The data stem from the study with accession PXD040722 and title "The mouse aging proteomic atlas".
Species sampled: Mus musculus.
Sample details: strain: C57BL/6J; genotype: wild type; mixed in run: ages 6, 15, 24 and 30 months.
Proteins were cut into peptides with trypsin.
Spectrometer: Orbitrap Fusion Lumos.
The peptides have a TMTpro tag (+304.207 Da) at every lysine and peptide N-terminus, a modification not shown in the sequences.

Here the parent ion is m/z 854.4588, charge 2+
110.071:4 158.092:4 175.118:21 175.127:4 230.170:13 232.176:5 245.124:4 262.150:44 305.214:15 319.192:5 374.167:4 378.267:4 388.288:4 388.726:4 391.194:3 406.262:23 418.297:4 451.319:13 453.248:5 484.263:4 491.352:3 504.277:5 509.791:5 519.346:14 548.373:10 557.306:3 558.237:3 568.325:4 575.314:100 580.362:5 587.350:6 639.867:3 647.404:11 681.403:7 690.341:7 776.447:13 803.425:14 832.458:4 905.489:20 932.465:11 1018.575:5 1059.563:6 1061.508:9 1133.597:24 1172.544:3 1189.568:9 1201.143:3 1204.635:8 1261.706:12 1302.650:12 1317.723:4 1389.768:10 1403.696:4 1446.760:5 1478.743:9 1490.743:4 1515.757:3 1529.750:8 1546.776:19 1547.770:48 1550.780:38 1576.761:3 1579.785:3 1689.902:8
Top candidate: TLQEEIDALESR
Certainty: 99%
Not ruled out: n/a
Mods: only the fixed ones; Calculated mass: 1706.9011 Da; Mass error: +1.1 ppm; Bonds covered: 11 of 11; Residues the ladder does not order: none
Labelled peaks:
y1 175.118
y2 262.150
y3 391.194
y4 504.277
y5 575.314
y6 690.341
y7 803.425
y8 932.465
y9 1061.508
y10 1189.568
y11 1302.650
b1 406.262
b2 519.346
b3 647.404
b4 776.447
b5 905.489
b6 1018.575
b7 1133.597
b8 1204.635
b9 1317.723
b10 1446.760
y1-NH3 158.092
y2-NH3 245.124
y3-NH3 374.167
y5-H2O 557.306
y10-NH3 1172.544
a1 378.267
a2 491.352
tag ion 305.214